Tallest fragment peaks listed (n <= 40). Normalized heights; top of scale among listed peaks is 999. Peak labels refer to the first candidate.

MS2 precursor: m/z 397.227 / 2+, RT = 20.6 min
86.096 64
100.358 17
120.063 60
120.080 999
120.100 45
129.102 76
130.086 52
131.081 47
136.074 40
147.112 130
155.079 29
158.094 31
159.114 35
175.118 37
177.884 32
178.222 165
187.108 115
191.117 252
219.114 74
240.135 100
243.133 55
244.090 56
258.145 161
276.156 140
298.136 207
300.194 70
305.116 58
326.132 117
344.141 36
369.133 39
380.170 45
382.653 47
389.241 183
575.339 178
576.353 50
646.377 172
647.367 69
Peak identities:
- 86.096: immonium L/I
- 120.080: immonium F
- 129.102: y1-H2O
- 130.086: y1-NH3
- 147.112: y1
- 159.114: int. SV-CO
- 187.108: int. SV
- 191.117: a2
- 219.114: b2
- 243.133: int. LE
- 258.145: y2-H2O
- 276.156: y2
- 300.194: int. SVL
- 389.241: y3
- 575.339: y5
- 646.377: y6
Top candidate: FASVLEK
Estimated confidence: fairly high
Competing matches: -
Explained intensity: 68%
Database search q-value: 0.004
From protein: Uncharacterized protein (I4F81_001673, A0ACC3BMC6)
Residues: 473-479

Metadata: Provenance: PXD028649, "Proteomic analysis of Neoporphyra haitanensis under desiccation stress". Sample from Pyropia haitanensis. Sample conditions: material: thalli; treatment: desiccation to 5% relative water content. Enzymatic digestion was performed using trypsin. Acquisition details: instrument Orbitrap Fusion Lumos, fragmentation HCD.